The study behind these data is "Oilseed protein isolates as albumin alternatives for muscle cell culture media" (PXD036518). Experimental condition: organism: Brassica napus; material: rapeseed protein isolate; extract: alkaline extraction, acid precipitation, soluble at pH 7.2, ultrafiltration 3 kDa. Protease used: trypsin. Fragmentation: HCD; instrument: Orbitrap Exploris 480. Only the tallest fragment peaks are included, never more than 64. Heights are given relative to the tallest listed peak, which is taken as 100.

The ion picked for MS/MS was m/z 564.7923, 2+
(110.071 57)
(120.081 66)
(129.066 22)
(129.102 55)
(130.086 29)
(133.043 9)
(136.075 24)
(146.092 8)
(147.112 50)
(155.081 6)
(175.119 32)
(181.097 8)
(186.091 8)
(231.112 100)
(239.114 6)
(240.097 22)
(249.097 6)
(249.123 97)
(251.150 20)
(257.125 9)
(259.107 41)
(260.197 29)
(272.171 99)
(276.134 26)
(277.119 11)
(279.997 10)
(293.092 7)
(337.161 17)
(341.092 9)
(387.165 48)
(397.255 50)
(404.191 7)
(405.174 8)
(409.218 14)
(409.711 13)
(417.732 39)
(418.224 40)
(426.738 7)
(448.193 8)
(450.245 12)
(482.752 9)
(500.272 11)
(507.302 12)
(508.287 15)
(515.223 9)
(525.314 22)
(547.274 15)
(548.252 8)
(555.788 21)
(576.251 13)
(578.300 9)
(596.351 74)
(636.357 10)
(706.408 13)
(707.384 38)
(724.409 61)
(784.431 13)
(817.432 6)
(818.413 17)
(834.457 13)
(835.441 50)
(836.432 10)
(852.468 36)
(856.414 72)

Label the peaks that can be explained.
{"y1": 147.112, "y2": 260.197, "y3": 397.255, "y4": 525.314, "y5": 596.351, "y6": 724.409, "y7": 852.468, "y7 2+": 426.738, "y8 2+": 500.272, "b2": 277.119, "b3": 405.174, "y1-H2O": 129.102, "y1-NH3": 130.086, "y4-H2O": 507.302, "y4-NH3": 508.287, "y6-NH3": 707.384, "y7-NH3": 835.441, "y7-NH3 2+": 418.224, "b2-H2O": 259.107, "b3-H2O": 387.165, "b4-H2O": 515.223, "a2": 249.123, "precursor-H2O 2+": 555.788, "int HL": 251.150, "int QQ": 257.125, "int FQ": 276.134, "int AQH": 337.161, "int FQQ": 404.191, "int AQHL": 450.245, "immonium H": 110.071, "immonium F": 120.081}

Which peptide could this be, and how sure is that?
1. EFQQAQHLK, secure

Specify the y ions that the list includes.
y1, y2, y3, y4, y5, y6, y7 and y8.

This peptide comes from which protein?
Napin-1 (P01091, Brassica napus), residues 6 to 14; it is shared, with other genes numbering 9.

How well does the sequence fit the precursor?
With a calculated m/z of 564.7935, the error comes to -2.0 ppm.

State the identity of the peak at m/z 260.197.
At m/z 260.197 the ion is y2, which denotes the last 2 residues (LK), charge 1+.